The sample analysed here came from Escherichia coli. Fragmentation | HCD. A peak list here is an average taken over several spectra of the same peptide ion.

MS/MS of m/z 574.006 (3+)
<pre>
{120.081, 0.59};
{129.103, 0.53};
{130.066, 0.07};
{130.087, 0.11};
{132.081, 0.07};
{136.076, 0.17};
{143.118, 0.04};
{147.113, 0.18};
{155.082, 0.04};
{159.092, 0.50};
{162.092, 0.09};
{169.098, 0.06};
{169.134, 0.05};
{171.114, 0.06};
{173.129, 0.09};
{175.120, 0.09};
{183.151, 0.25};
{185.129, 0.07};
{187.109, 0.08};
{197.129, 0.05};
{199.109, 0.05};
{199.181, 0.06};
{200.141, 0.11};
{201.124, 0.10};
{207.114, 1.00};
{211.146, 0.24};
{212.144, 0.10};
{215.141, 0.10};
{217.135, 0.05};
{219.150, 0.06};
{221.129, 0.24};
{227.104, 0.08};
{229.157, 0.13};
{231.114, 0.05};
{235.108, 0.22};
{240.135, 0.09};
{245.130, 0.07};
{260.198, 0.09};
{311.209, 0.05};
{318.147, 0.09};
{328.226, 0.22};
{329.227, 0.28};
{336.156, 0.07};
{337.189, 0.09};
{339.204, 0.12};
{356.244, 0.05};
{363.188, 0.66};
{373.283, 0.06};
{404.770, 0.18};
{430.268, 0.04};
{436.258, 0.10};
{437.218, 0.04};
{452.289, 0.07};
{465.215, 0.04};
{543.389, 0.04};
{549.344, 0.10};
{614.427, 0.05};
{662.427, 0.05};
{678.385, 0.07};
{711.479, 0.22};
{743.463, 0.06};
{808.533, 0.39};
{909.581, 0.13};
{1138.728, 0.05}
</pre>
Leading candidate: SFTFVTKTPPAAVLLK
Assignment confidence: 0.99
Mods: none
Theoretical neutral mass: 1718.9971 Da
From protein: Large ribosomal subunit protein uL11 (rplK, P0A7J7)
Position in protein: 66-81
Taxon: Escherichia coli
Ions assigned: y1 (147.113), y2 (260.198), y3 (373.283), y5 (543.389), y6 (614.427), y7 (711.479), y7²⁺ (356.244), y8 (808.533), y8²⁺ (404.770), y9 (909.581), y11 (1138.728), y14²⁺ (743.463), b2 (235.108), b3 (336.156), y1-H2O (129.103), y1-NH3 (130.087), b3-H2O (318.147), b4-H2O (465.215), a2 (207.114), internal-PAA (240.135), internal-PPAA (337.189), internal-PAAV (339.204), internal-VTKT (430.268), internal-PPAAV (436.258), internal-PAAVL (452.289), internal-PPAAVL (549.344), Imm-F (120.081)